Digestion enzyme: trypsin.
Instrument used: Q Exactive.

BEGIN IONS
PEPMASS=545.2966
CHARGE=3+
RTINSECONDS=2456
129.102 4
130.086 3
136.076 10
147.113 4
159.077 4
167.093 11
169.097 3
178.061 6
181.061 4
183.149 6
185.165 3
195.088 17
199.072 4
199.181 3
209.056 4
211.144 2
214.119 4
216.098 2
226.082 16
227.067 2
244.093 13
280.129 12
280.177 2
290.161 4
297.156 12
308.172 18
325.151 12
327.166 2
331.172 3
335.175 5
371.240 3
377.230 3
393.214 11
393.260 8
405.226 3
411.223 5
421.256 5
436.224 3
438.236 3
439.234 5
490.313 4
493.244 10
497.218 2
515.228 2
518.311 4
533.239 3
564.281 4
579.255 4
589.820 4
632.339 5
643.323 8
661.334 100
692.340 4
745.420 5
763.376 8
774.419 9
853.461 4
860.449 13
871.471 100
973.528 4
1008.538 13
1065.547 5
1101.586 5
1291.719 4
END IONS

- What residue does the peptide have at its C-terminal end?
  Lysine (K).

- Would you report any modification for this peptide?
  None to report.

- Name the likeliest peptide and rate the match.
  ENVIIGHPIPAGTGMK
Posterior probability: 0.99

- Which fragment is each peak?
  661.334 → y7
871.471 → y9
308.172 → internal IGH
195.088 → internal GH
226.082 → b2-H2O
244.093 → b2
1008.538 → y10
325.151 → b3-H2O
167.093 → internal GH-CO
493.244 → y5
774.419 → y8
643.323 → y7-H2O
183.149 → internal PI-CO
1065.547 → y11
421.256 → internal IIGH
335.175 → y3
159.077 → internal GT
564.281 → y6
129.102 → y1-H2O
1291.719 → y13
589.820 → y12^2+
147.113 → y1
853.461 → y9-H2O
405.226 → internal IGHP
169.097 → internal PA
130.086 → y1-NH3
438.236 → b4-H2O
436.224 → y4
331.172 → y7^2+
227.067 → b2-NH3
211.144 → internal PI
327.166 → internal PAGT
216.098 → a2
515.228 → internal PAGTGM
Further peaks fit a co-eluting peptide: AAAIAIGMTDR, 2+, precursor 545.29. Ions: b3 214.119, y5 579.255, y6 692.340, y7 763.376